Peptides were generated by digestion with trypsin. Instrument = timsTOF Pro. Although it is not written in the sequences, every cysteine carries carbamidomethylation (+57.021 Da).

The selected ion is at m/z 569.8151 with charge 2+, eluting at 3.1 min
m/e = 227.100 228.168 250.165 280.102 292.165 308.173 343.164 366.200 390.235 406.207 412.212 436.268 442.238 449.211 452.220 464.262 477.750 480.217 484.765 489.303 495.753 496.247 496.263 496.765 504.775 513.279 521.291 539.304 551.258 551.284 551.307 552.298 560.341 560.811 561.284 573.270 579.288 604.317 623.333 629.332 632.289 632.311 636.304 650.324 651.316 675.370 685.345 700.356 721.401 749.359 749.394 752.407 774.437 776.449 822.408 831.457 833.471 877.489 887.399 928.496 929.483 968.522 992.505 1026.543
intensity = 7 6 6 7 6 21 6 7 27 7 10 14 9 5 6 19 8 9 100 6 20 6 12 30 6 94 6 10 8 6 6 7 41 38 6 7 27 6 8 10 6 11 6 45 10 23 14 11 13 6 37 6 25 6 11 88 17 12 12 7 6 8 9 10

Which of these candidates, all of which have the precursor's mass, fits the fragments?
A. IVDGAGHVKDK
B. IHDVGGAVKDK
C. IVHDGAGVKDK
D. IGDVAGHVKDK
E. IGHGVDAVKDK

Answer: E
Series b and y, matched ions: 8 for A, 10 for B, 8 for C, 10 for D and 17 for E.

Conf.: very high
Matched peaks: 308.173 (b(3)); 343.164 (internal GVDA); 366.200 (b(8)-H2O^2); 390.235 (y(3)); 436.268 (a(5)); 464.262 (b(5)); 484.765 (y(9)^2); 489.303 (y(4)); 496.765 (b(10)^2); 513.279 (y(10)^2); 560.341 (y(5)); 560.811 (prec-H2O^2); 561.284 (b(6)-H2O); 579.288 (b(6)); 632.311 (b(7)-H2O); 650.324 (b(7)); 675.370 (y(6)); 721.401 (a(8)); 749.394 (b(8)); 774.437 (y(7)); 831.457 (y(8)); 877.489 (b(9)); 968.522 (y(9)); 992.505 (b(10))